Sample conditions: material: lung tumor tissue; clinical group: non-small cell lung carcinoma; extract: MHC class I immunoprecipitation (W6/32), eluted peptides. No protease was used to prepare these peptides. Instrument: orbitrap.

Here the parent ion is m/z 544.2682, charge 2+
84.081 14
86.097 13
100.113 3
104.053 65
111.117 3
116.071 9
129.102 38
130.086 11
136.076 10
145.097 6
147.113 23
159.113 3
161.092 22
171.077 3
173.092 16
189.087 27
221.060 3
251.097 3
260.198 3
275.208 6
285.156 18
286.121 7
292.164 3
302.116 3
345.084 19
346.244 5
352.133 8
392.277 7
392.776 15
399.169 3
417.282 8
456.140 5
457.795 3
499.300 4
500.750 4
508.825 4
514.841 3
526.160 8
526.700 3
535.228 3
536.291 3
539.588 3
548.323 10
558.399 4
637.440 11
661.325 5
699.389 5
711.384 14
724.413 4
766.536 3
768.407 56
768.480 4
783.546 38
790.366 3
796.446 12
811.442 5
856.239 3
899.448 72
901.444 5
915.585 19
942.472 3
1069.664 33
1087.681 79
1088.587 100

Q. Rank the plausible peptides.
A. STMGYMAAKK
Match confidence: high, 99%
Lower-ranked matches: n/a

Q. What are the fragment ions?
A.
84.081 immonium K-NH3
104.053 immonium M
129.102 y1-H2O
130.086 y1-NH3
136.076 immonium Y
147.113 y1
161.092 a2
171.077 b2-H2O
189.087 b2
275.208 y2
302.116 b3-H2O
346.244 y3
352.133 int. MGY
417.282 y4
500.750 y9^2
548.323 y5
711.384 y6
768.407 y7
899.448 y8

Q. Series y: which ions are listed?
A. y1, y2, y3, y4, y5, y6, y7, y8 and y9.

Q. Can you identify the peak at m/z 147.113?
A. m/z 147.113 is assigned as y1, that is, the last residue (K), charge 1+.

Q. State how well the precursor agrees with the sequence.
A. Using the theoretical m/z of 544.2674, one obtains an error of +1.5 ppm.

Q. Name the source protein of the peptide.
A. Heat shock protein HSP 90-alpha (HSP90AA1, P07900), residues 623 to 632.